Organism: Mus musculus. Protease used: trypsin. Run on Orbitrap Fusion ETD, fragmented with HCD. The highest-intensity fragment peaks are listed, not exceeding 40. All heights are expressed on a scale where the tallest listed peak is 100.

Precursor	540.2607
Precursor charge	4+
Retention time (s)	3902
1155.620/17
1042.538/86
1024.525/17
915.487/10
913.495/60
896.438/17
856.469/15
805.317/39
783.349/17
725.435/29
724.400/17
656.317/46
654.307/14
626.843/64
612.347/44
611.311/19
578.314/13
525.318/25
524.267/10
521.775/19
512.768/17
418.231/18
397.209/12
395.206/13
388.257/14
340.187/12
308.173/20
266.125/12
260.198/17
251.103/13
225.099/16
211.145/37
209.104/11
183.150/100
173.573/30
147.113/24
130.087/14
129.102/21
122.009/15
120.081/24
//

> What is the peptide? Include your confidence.
  VAHSFNC(mmts)TPIEGMLSHQLK | 99%

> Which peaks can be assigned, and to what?
183.15 internal PI-CO
1042.54 y9
626.84 y11^2
913.50 y8
656.32 b6
612.35 y5
805.32 b7
211.15 internal PI
725.44 y6
525.32 y4
120.08 imm F
147.11 y1
129.10 y1-H2O
308.17 b3
521.78 y9^2
418.23 y11^3
260.20 y2
512.77 y9-H2O^2
1155.62 y10
1024.53 y9-H2O
225.10 internal HS
856.47 y7
130.09 y1-NH3
388.26 y3
395.21 b4
578.31 y10^2
397.21 internal PIEG
340.19 internal PIE
266.13 internal HQ
209.10 internal AH
524.27 b5-H2O

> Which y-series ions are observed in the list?
y1, y2, y3, y4, y5, y6, y7, y8, y9, y10 and y11.

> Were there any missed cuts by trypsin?
The peptide contains none.